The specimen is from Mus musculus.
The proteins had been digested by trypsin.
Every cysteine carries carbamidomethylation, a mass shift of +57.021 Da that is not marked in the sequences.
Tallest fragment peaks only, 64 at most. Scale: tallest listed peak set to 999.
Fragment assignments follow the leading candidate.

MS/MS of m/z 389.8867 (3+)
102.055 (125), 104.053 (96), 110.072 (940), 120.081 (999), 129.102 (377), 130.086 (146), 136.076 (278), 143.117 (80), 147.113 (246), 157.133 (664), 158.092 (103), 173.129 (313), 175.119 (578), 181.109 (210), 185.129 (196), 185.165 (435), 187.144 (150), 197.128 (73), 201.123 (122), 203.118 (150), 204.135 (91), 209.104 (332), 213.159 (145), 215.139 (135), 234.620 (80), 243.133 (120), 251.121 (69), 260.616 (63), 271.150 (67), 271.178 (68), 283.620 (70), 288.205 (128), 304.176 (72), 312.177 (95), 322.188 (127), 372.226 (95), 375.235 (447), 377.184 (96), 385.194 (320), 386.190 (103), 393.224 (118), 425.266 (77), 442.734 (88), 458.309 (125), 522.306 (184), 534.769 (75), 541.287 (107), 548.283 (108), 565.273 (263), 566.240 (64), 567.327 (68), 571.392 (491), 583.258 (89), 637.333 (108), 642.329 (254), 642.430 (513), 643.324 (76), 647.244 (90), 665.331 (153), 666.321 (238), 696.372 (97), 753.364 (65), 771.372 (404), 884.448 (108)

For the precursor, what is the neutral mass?
Neutral mass: 1166.638 Da; formula: (m/z − 1.00728) × 3.

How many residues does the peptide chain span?
10 residues in total.

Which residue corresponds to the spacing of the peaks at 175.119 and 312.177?
The match is histidine (H): gap 137.058, residue mass 137.059.

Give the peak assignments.
175.119	y1
312.177	y2
541.287	y4
271.150	y4++
642.329	y5
771.372	y6
386.190	y6++
884.448	y7
442.734	y7++
185.129	b2
158.092	y1-NH3
753.364	y6-H2O
377.184	y6-H2O++
157.133	a2
102.055	Imm-E
110.072	Imm-H

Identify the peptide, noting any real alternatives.
AIVLETTQHR [secure]
Likely interfering peptide: HALVALR (2+), giving b2 209.104, y2 288.205, b3 322.188, y4 458.309, y5 571.392, y6 642.430